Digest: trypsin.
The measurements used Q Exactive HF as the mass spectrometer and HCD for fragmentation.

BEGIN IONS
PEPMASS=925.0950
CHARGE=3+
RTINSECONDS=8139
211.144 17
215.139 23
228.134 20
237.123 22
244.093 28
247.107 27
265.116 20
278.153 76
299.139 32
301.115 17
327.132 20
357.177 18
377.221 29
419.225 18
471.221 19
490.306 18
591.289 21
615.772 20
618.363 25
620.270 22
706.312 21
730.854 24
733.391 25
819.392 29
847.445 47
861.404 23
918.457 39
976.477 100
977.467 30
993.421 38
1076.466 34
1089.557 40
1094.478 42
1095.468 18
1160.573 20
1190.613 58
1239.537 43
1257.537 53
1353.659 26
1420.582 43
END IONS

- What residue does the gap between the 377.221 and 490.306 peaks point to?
  A gap of 113.085 fits leucine or isoleucine (L/I), residue mass 113.084.

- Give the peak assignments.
  internal TI 215.139; b2 228.134; internal TY-CO 237.123; internal EN 244.093; internal TY-H2O 247.107; internal TY 265.116; y2 278.153; internal YY-CO 299.139; internal YY 327.132; internal IEN 357.177; y3 377.221; internal NDQL 471.221; y4 490.306; y5 618.363; b11-H2O++ 620.270; b6 706.312; y6 733.391; y8 976.477; b9 993.421; b10-H2O 1076.466; y9 1089.557; b10 1094.478; y10 1190.613; b11-H2O 1239.537; b11 1257.537; y11 1353.659; b12 1420.582

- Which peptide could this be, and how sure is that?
  LNDPEHSAETYYYTIENDQLVMK
Reliability: 99%

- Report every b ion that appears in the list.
  b2, b6, b9, b10, b11 and b12.

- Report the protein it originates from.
  Fatty acid-binding protein homolog 3 (lbp-3, Q20222, Caenorhabditis elegans), residues 124 to 146.

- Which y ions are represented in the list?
  y2, y3, y4, y5, y6, y8, y9, y10 and y11.

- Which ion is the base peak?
  m/z 976.477 is y8: the last 8 residues (ENDQLVMK), charge 1+.